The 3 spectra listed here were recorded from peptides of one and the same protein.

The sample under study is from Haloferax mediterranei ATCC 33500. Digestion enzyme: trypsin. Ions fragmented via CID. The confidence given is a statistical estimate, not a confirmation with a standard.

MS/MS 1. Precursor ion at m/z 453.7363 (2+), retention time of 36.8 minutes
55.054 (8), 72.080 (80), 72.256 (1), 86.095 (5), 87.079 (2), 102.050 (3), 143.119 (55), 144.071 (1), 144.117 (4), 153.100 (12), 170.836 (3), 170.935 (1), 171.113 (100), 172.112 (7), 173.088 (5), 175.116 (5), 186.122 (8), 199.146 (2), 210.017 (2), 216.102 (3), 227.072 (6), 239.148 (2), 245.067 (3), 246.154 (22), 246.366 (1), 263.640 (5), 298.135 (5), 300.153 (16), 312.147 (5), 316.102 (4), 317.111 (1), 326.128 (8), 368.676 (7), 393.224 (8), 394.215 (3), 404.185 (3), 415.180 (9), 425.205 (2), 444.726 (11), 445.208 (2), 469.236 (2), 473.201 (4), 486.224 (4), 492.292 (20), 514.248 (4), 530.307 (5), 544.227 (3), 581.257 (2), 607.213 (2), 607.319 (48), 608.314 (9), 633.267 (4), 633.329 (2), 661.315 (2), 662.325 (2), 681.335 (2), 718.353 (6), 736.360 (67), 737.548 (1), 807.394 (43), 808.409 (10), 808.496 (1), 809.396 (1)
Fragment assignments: 175.12 [y1 +R]; 246.15 [y2 +A]; 393.22 [y3 +F]; 492.29 [y4 +V]; 607.32 [y5 +D]; 736.36 [y6 +E]; 368.68 [y6(2+)]; 807.39 [y7 +A]; 171.11 [b2 +VA]; 300.15 [b3 +E]; 415.18 [b4 +D]; 514.25 [b5 +V]; 661.32 [b6 +F]; 718.35 [y6-18]; 153.10 [b2-18]; 143.12 [a2]; 444.73 [precursor-18(2+)]; 72.08 [immonium V]
Best candidate: VAEDVFAR
Probability: 0.99
Other contenders: none

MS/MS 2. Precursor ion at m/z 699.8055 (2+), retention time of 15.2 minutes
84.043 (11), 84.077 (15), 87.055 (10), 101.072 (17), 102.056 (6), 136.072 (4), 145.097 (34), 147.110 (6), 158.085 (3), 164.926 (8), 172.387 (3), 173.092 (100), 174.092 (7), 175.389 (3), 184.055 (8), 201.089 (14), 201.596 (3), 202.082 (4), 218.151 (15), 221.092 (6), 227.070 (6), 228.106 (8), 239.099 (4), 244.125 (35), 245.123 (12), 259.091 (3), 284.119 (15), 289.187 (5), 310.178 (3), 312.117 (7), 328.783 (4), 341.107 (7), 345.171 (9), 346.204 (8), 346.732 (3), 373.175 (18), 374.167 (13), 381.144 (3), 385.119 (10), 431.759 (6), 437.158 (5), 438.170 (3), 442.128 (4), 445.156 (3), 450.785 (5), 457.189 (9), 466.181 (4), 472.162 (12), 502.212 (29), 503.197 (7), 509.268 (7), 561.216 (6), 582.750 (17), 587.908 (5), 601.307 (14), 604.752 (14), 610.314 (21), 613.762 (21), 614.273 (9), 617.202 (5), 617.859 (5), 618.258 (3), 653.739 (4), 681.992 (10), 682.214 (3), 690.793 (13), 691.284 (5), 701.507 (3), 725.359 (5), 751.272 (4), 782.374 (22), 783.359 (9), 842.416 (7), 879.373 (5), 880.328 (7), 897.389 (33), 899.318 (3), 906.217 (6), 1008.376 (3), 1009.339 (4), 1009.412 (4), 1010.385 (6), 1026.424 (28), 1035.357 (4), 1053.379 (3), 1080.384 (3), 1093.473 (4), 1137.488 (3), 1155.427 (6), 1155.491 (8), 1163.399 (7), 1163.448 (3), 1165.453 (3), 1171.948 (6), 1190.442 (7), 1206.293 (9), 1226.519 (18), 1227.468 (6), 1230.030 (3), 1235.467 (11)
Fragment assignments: 147.11 [y1 +K]; 218.15 [y2 +A]; 289.19 [y3 +A]; 346.20 [y4 +G]; 509.27 [y5 +Y]; 610.31 [y6 +T]; 725.36 [y7 +D]; 782.37 [y8 +G]; 897.39 [y9 +D]; 1026.42 [y10 +E]; 1155.49 [y11 +E]; 1226.52 [y12 +A]; 613.76 [y12(2+)]; 173.09 [b2 +TA]; 244.13 [b3 +A]; 373.18 [b4 +E]; 502.21 [b5 +E]; 879.37 [y9-18]; 1009.41 [y10-17]; 1137.49 [y11-18]; 604.75 [y12-18(2+)]; 1163.45 [b12-18]; 145.10 [a2]; 690.79 [precursor-18(2+)]; 691.28 [precursor-17(2+)]; 201.09 [internal AE]; 221.09 [internal YG]; 259.09 [internal EE]; 445.16 [internal AEED]; 84.04 [immonium E-18]; 102.06 [immonium E]
Best candidate: TAAEEDGDTYGAAK
Probability: 0.99
Other contenders: none

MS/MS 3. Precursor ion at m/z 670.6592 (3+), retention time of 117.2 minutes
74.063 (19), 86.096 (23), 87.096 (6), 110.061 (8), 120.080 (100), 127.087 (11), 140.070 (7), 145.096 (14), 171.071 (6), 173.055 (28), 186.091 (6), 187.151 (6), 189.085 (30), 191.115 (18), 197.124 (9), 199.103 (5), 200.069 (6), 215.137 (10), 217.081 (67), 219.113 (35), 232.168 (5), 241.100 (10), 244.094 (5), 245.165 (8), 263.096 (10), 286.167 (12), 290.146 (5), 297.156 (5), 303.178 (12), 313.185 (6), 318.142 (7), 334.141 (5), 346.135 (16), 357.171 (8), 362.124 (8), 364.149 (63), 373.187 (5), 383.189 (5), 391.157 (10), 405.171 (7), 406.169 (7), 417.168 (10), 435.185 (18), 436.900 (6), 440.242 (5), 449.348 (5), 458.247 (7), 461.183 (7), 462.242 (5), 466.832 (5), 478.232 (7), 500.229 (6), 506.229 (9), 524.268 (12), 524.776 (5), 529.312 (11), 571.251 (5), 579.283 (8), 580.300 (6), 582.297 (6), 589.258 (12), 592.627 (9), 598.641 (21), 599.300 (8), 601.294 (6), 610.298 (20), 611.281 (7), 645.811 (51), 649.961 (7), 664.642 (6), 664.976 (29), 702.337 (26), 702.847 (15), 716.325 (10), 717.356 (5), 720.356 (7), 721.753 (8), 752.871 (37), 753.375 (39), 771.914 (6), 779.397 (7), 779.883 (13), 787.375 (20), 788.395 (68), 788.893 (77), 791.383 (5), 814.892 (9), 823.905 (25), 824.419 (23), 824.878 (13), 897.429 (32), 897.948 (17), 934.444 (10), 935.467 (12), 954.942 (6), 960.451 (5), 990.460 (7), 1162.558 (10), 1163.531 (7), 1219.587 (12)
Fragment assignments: 303.18 [y3 +GAR]; 579.28 [y5 +FE]; 290.15 [y5(2+)]; 787.38 [y7 +AH]; 934.44 [y8 +F]; 524.27 [y9(2+) +I]; 1162.56 [y10 +D]; 1219.59 [y11 +G]; 610.30 [y11(2+)]; 645.81 [y12(2+) +A]; 752.87 [y14(2+) +TL]; 788.40 [y15(2+) +A]; 823.91 [y16(2+) +A]; 954.94 [y18(2+) +DF]; 217.08 [b2 +TD]; 364.15 [b3 +F]; 435.19 [b4 +A]; 506.23 [b5 +A]; 720.36 [b7 +TL]; 791.38 [b8 +A]; 601.29 [y11-18(2+)]; 779.40 [y15-18(2+)]; 779.88 [y15-17(2+)]; 814.89 [y16-18(2+)]; 346.14 [b3-18]; 417.17 [b4-18]; 589.26 [b6-18]; 702.34 [b7-18]; 189.09 [a2]; 664.64 [precursor-18(3+)]; 664.98 [precursor-17(3+)]; 173.06 [internal GD]; 191.12 [internal FA-28]; 215.14 [internal TL]; 219.11 [internal FA]; 244.09 [internal AGD]; 86.10 [immonium L/I]; 120.08 [immonium F]; 753.38 [y14(2+) M+1]; 788.89 [y15(2+) M+1]
Best candidate: TDFAATLAGDIFAHFEGAR
Probability: 0.99
Other contenders: none

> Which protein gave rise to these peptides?
Cytochrome Fbr (hcpG, I3R3Y9).

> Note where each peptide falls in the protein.
VAEDVFAR (89-96), TDFAATLAGDIFAHFEGAR (315-333), TAAEEDGDTYGAAK (565-578).

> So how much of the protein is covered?
Coverage: 41 of 818 residues, 5%.